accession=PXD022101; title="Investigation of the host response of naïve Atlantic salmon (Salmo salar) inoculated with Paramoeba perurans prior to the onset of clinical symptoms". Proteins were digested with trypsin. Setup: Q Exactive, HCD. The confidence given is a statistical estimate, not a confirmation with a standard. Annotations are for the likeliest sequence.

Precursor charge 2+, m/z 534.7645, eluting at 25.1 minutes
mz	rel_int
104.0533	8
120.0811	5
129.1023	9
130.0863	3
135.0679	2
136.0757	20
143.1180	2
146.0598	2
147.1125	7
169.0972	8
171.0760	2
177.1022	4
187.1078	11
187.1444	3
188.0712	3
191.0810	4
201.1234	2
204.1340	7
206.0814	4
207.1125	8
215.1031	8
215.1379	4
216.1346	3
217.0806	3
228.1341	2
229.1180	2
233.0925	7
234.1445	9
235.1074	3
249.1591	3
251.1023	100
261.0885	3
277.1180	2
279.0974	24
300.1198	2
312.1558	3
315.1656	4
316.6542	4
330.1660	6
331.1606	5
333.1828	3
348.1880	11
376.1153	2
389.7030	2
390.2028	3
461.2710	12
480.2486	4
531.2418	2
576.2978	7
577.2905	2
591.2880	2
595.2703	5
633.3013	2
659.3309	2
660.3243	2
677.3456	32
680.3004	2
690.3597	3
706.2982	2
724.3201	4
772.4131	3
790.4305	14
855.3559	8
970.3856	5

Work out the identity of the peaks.
147.1125 y1 | 234.1445 y2 | 348.1880 y3 | 461.2710 y4 | 576.2978 y5 | 677.3456 y6 | 790.4305 y7 | 279.0974 b2 | 129.1023 y1-H2O | 130.0863 y1-NH3 | 216.1346 y2-H2O | 331.1606 y3-NH3 | 659.3309 y6-H2O | 660.3243 y6-NH3 | 772.4131 y7-H2O | 261.0885 b2-H2O | 251.1023 a2 | 187.1444 internal IT-CO | 201.1234 internal DL-CO | 215.1379 internal IT | 217.0806 internal TD | 228.1341 internal LN | 229.1180 internal DL | 312.1558 internal ITD-H2O | 315.1656 internal LNS | 330.1660 internal ITD | 136.0757 imm. Y

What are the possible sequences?
DYITDLNSK 0.99

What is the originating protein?
Apolipoprotein Ea (apoea, A0A1S3M355), residues 40 to 48.

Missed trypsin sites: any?
No, none.

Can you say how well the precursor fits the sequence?
The m/z calculates to 534.7640, so the error is +0.9 ppm.